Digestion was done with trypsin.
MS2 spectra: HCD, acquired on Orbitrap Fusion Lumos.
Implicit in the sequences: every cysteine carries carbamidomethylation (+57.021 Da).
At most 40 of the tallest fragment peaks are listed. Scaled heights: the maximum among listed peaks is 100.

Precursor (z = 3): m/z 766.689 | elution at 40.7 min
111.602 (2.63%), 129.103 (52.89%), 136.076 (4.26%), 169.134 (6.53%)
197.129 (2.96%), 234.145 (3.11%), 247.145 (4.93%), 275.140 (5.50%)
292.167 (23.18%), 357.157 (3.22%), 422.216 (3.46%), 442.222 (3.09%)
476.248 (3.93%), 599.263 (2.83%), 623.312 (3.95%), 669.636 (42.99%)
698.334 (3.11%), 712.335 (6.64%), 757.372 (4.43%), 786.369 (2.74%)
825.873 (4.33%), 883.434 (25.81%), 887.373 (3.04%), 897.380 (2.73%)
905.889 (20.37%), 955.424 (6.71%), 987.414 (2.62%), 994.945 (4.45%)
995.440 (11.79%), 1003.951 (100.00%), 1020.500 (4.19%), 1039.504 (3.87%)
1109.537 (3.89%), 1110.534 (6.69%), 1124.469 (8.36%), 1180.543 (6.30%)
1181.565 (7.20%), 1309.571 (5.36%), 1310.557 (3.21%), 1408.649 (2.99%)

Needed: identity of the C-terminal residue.
Lysine, written K.

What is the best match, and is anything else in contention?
{"YKPVCNQVECHPYFNQSK": "99%"}

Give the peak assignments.
y1-H2O+ = 129.103 | imm. Y = 136.076 | int(PV-CO) = 169.134 | int(PV) = 197.129 | y2+ = 234.145 | b2-NH3+ = 275.140 | b2+ = 292.167 | y7++ = 442.222 | y4+ = 476.248 | int(PVCNQ) = 599.263 | y5+ = 623.312 | y16+++ = 669.636 | int(PVCNQV) = 698.334 | y17+++ = 712.335 | y13++ = 825.873 | y7+ = 883.434 | y14-NH3++ = 897.380 | y14++ = 905.889 | y15++ = 955.424 | y16-H2O++ = 994.945 | y16-NH3++ = 995.440 | y16++ = 1003.951 | y8+ = 1020.500 | y10+ = 1309.571 | y11+ = 1408.649